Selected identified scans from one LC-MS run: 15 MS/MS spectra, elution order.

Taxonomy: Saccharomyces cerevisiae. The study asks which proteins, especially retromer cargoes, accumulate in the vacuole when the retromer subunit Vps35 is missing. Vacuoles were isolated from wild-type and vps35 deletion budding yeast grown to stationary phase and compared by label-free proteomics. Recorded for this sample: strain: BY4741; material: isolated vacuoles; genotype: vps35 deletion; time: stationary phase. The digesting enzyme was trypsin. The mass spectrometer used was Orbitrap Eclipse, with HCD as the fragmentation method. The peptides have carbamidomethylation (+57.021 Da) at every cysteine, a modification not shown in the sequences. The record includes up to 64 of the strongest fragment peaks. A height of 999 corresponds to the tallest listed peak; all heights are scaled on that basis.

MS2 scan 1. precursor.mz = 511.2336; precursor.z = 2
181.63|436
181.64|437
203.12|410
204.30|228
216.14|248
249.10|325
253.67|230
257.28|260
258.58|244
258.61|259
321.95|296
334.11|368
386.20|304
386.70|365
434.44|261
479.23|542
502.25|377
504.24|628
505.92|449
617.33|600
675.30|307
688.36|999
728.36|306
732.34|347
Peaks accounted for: y4 = 504.24, y5 +L = 617.33, y6 +A = 688.36, b3 +DAM[Oxidation] = 334.11, precursor-CH4SO++ = 479.23
Sequence: DAM[Oxidation]ALEEAR
Certainty: 90%
Other contenders: none
Intensity explained: 34%; Bonds covered: 3 of 8; From protein: SAGA complex/NuA4 acetyltransferase complex subunit TRA1 (TRA1, P38811)

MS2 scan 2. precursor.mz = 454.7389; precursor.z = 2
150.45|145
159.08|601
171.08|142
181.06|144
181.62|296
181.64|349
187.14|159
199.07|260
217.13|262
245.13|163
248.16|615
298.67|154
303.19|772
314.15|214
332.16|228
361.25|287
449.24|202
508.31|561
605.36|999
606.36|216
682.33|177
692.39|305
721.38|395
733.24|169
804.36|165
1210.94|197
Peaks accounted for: y2 +TK = 248.16, y3 +L = 361.25, y4 +F = 508.31, y5 +P = 605.36, y5++ = 303.19, y6 +S = 692.39, b2-H2O = 199.07, internal-PF-CO = 217.13, internal-PF = 245.13, internal-SPF-H2O = 314.15, internal-SPF = 332.16
Sequence: ESSPFLTK
Certainty: 99%
Other contenders: none
Intensity explained: 57%; Bonds covered: 5 of 7; From protein: Meiotic sister chromatid recombination protein 1 (MSC1, Q03104)

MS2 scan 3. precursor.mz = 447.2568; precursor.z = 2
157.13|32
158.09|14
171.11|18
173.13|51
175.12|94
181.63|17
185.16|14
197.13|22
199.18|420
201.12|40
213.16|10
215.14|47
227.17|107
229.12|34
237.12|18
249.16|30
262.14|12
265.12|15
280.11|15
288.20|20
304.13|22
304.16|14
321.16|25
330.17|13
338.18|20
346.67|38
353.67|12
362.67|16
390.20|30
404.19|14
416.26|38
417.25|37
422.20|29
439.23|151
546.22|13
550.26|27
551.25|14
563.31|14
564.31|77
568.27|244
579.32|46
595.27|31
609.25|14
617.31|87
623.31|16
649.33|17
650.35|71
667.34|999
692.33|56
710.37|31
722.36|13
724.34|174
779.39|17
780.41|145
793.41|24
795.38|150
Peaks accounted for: y1 +R = 175.12, y2 +Y = 338.18, y3 +T = 439.23, y4 +E = 568.27, y5 +V = 667.34, b2 +LI = 227.17, y1-NH3 = 158.09, y2-NH3 = 321.16, y3-NH3 = 422.20, y4-H2O = 550.26, y5-H2O = 649.33, a2 = 199.18, internal-IV-CO = 185.16, internal-VE-CO = 201.12, internal-IV = 213.16, internal-VE = 229.12, internal-TY-CO = 237.12, internal-TY = 265.12, internal-VET = 330.17
Sequence: LIVETYR
Certainty: 99%
Other contenders: none
Intensity explained: 61%; Bonds covered: 5 of 6; From protein: Bile pigment transporter 1 (BPT1, P14772)

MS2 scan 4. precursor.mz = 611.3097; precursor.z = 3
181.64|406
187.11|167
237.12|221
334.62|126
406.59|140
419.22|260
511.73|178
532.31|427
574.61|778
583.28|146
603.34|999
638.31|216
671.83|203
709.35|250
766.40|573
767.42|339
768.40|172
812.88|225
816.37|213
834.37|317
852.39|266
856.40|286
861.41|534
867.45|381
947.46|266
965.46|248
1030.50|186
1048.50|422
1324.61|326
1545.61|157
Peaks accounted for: y4 = 419.22, y5 +I = 532.31, y6 +A = 603.34, y7 +Y = 766.40, y8 +T = 867.45, b8 = 852.39, b9 +L = 965.46, y2-NH3 = 187.11, b8-H2O = 834.37, b9-H2O = 947.46, b10-H2O = 1048.50
Sequence: EEQIHGASLTYAINTGK
Certainty: 90%
Other contenders: none
Intensity explained: 46%; Bonds covered: 6 of 16; From protein: Serine/threonine-protein kinase ENV7 (ENV7, Q12003)

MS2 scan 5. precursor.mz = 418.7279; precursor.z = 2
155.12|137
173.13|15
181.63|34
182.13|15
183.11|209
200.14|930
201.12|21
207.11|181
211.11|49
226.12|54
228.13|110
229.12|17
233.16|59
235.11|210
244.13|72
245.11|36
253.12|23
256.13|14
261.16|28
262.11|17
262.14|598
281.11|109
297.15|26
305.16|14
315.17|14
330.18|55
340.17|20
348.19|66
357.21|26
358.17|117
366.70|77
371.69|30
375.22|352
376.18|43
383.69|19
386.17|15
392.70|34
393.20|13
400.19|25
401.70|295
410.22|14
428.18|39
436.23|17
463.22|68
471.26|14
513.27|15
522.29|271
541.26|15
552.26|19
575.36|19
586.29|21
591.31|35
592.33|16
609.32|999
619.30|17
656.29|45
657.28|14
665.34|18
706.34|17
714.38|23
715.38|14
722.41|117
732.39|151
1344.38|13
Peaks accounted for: y2 +DK = 262.14, y3 +L = 375.22, y4 +F = 522.29, y5 +S = 609.32, y5++ = 305.16, y6 +L = 722.41, b2 +NL = 228.13, b3 +S = 315.17, y2-H2O = 244.13, y2-NH3 = 245.11, y3-H2O = 357.21, y5-H2O = 591.31, b2-NH3 = 211.11, b3-H2O = 297.15, a2 = 200.14, internal-LS-CO = 173.13, internal-LS-H2O = 183.11, internal-LS = 201.12, internal-SF-CO = 207.11, internal-LD = 229.12, internal-FL-CO = 233.16, internal-SF = 235.11, internal-FL = 261.16, internal-LSF-H2O = 330.18, internal-LSF = 348.19, internal-FLD = 376.18, internal-SFLD = 463.22
Sequence: NLSFLDK
Certainty: 99%
Other contenders: none
Intensity explained: 75%; Bonds covered: 5 of 6; From protein: Calcium-transporting ATPase 2 (PMC1, P38929)

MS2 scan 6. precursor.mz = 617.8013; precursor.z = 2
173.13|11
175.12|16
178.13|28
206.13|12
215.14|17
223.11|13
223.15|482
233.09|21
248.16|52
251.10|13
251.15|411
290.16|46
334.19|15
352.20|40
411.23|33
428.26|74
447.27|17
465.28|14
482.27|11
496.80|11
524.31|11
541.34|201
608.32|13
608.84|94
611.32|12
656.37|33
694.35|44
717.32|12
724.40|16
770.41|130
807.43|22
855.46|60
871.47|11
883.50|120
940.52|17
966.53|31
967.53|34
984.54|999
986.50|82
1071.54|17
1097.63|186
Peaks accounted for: y4 = 524.31, y7 +PAY = 855.46, y9 +SE = 1071.54, b2 +YS = 251.10, b2-H2O = 233.09, a2 = 223.11
Sequence: YSEPAYLTYK
Certainty: 90%
Other contenders: none
Intensity explained: 4%; Bonds covered: 4 of 9; From protein: Phosphatase DCR2 (DCR2, Q05924)

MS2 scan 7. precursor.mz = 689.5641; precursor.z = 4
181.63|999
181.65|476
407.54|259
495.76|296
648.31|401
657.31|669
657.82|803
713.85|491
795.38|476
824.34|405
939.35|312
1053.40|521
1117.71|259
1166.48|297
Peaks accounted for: y8 = 824.34, y9 +D = 939.35, y10 +N = 1053.40, y11 +L = 1166.48, b12++ = 657.31, b13++ +L = 713.85, b14++ +Y = 795.38, b12-H2O++ = 648.31, b12++ isotope = 657.82
Sequence: EHGPIESQHGLQLYLNDDTDSDGSK
Certainty: 90%
Other contenders: none
Intensity explained: 66%; Bonds covered: 6 of 24; From protein: Transcription factor tau 95 kDa subunit (TFC1, P32367)

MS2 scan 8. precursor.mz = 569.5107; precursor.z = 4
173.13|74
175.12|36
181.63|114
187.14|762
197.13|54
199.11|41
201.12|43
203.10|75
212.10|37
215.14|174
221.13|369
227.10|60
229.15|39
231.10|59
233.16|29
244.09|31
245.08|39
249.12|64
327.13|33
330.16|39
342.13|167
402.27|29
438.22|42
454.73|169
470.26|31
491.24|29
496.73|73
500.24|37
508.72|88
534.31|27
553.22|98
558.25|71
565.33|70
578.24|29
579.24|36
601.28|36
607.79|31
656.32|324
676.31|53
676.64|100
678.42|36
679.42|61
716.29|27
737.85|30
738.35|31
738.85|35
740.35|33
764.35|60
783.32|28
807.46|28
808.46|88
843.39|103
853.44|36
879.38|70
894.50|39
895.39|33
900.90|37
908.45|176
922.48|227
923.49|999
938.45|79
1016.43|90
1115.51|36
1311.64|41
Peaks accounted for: y1 +R = 175.12, y4 +MGH = 500.24, y5 +T = 601.28, y6 +Y = 764.35, y7 +D = 879.38, y8 +H = 1016.43, y8++ = 508.72, y9 +V = 1115.51, y9++ = 558.25, y10++ +V = 607.79, y11 +P = 1311.64, y11++ = 656.32, y12++ +Y = 737.85, y14++ +PN = 843.39, y15++ +D = 900.90, y17+++ +PE = 676.31, b2 +TF = 249.12, b7-H2O = 783.32, a2 = 221.13, internal-DPN = 327.13, internal-PED = 342.13, internal-PEDPN = 553.22, internal-PEDPNY = 716.29, y17+++ isotope = 676.64, y12++ isotope = 738.35, y12++ 2nd isotope = 738.85
Sequence: TFPEDPNYPVVHDYTMGHR
Certainty: 99%
Other contenders: none
Intensity explained: 34%; Bonds covered: 13 of 18; From protein: Vacuole membrane protein HFL1 (HFL1, P36142)

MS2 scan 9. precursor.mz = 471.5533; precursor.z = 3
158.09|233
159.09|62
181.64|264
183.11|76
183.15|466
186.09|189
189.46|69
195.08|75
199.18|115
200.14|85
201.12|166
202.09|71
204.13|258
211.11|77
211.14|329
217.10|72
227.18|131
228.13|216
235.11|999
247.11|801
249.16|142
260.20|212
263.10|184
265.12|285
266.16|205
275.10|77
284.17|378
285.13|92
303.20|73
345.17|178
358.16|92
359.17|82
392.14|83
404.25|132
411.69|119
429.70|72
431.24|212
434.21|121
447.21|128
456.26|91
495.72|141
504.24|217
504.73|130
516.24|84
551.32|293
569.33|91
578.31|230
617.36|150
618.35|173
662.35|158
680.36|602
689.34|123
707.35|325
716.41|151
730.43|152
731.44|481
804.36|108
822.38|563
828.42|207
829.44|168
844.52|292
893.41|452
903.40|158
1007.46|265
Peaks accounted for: y2 +HK = 284.17, y3 +F = 431.24, y4 +F = 578.31, y5 +E = 707.35, y6 +D = 822.38, y6++ = 411.69, y7 +A = 893.41, y7++ = 447.21, y8 +N = 1007.46, y8++ = 504.24, y2-H2O = 266.16, y5-H2O = 689.34, y5-H2O++ = 345.17, y6-H2O = 804.36, y8-NH3++ = 495.72, b2-H2O = 275.10, a2 = 265.12, internal-DEF = 392.14
Sequence: EYINADEFFHK
Certainty: 99%
Other contenders: none
Intensity explained: 30%; Bonds covered: 7 of 10; From protein: Phosphatidylinositol 4-kinase LSB6 (LSB6, P42951)

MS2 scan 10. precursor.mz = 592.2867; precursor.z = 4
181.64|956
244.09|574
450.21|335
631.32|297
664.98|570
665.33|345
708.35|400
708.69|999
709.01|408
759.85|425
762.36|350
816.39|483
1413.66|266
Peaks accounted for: y5 = 631.32, y6 +M = 762.36, y7++ +H = 450.21, y12++ = 759.85, y13++ +L = 816.39, y17+++ = 708.35, b2 +DQ = 244.09, y17+++ isotope = 708.69
Sequence: DQLQLHLNTFQEHMENVNR
Certainty: 90%
Other contenders: none
Intensity explained: 60%; Bonds covered: 6 of 18; From protein: SAGA complex subunit SGF29 (SGF29, P25554)

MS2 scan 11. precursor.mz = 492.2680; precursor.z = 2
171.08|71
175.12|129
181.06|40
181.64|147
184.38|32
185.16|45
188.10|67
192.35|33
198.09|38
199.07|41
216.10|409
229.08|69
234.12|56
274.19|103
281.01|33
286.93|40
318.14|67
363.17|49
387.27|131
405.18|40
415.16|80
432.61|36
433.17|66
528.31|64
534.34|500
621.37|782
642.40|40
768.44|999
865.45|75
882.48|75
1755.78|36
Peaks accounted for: y1 +R = 175.12, y2 +V = 274.19, y3 +L = 387.27, y4 +F = 534.34, y5 +S = 621.37, y6 +F = 768.44, y7 +N = 882.48, b2 +TN = 216.10, b3 +F = 363.17, y7-NH3 = 865.45, b2-H2O = 198.09, b2-NH3 = 199.07, b4-NH3 = 433.17, a2 = 188.10
Sequence: TNFSFLVR
Certainty: 99%
Other contenders: none
Intensity explained: 79%; Bonds covered: 7 of 7; From protein: E3 ubiquitin-protein ligase PIB1 (PIB1, Q06651)

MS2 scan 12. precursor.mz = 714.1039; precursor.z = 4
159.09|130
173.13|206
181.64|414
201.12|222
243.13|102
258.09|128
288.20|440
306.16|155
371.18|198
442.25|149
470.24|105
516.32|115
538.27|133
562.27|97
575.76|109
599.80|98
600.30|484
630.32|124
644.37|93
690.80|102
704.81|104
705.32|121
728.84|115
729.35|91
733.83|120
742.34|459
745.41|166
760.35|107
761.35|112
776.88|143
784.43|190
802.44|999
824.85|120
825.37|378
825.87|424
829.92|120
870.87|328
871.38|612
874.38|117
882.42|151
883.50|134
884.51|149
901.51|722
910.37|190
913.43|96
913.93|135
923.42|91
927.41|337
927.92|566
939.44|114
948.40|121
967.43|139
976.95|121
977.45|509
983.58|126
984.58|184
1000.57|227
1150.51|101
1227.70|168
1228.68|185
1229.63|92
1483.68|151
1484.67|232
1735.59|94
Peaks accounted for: y2 +LR = 288.20, y4 +ID = 516.32, y5 +Q = 644.37, y6 +T = 745.41, y7 +G = 802.44, y8 +V = 901.51, y9 +V = 1000.57, b12 = 1483.68, b12++ = 742.34, b14++ +PC = 870.87, b15++ +L = 927.41, b16++ +V = 976.95, y7-H2O = 784.43, y8-H2O = 883.50, y8-H2O++ = 442.25, a2 = 306.16, internal-PCL = 371.18, internal-VPCL = 470.24, imm W = 159.09, b14++ isotope = 871.38, y8-H2O isotope = 884.51
Sequence: WFPEVHHHCPGVPCLVVGTQIDLR
Certainty: 90%
Other contenders: none
Intensity explained: 44%; Bonds covered: 9 of 23; From protein: Cell division control protein 42 (CDC42, P19073)

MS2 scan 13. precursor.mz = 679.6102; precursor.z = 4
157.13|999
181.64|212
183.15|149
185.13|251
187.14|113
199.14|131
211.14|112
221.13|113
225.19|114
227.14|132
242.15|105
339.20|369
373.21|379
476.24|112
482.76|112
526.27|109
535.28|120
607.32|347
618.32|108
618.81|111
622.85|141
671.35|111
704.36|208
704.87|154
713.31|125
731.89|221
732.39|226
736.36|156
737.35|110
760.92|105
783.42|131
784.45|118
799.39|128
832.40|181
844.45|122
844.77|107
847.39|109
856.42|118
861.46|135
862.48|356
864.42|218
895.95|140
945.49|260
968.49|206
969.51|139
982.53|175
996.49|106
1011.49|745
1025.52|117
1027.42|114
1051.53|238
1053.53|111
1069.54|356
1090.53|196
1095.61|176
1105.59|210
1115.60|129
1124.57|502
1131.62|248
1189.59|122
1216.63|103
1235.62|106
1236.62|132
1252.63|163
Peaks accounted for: y3 +PEK = 373.21, y5 +PH = 607.32, y6 +E = 736.36, y7 +Q = 864.42, y8 +F = 1011.49, y9 +I = 1124.57, y10 +Q = 1252.63, y12++ +PL = 731.89, b2 +AI = 185.13, y7-NH3 = 847.39, y17-H2O++ = 996.49, b12-NH3++ = 618.81, a2 = 157.13, internal-PLQ = 339.20, y12++ isotope = 732.39
Sequence: AITGIIHNFGQTPLQIFQEPHPEK
Certainty: 90%
Other contenders: none
Intensity explained: 40%; Bonds covered: 9 of 23; From protein: Beige protein homolog 1 (BPH1, P25356)

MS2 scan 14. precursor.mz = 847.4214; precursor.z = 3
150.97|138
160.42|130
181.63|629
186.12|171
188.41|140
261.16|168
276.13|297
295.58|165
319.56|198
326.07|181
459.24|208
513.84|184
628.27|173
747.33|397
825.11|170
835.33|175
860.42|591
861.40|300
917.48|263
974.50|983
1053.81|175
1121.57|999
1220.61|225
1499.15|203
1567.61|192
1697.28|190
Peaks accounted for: y7 = 917.48, y7++ = 459.24, y8 +G = 974.50, y9 +F = 1121.57, b7 = 747.33, b8 +I = 860.42, internal-IF = 261.16, internal-FQ = 276.13
Sequence: SKDDMGLIFQANVFGPYYFISK
Certainty: 90%
Other contenders: none
Intensity explained: 51%; Bonds covered: 5 of 21; From protein: 3-keto-steroid reductase ERG27 (ERG27, Q12452)

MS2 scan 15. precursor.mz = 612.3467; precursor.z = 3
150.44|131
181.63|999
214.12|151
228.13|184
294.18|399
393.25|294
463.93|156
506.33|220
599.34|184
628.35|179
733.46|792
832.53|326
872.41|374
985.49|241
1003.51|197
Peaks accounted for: y2 +FK = 294.18, y3 +V = 393.25, y4 +L = 506.33, y6 +NL = 733.46, y7 +V = 832.53, b9 = 1003.51, b6-H2O = 628.35, b8-H2O = 872.41, b9-H2O = 985.49, internal-VN = 214.12, internal-NL = 228.13
Sequence: EGAFKLDELVNLLVFK
Certainty: 90%
Other contenders: none
Intensity explained: 70%; Bonds covered: 5 of 15; From protein: Protein PET10 (PET10, P36139)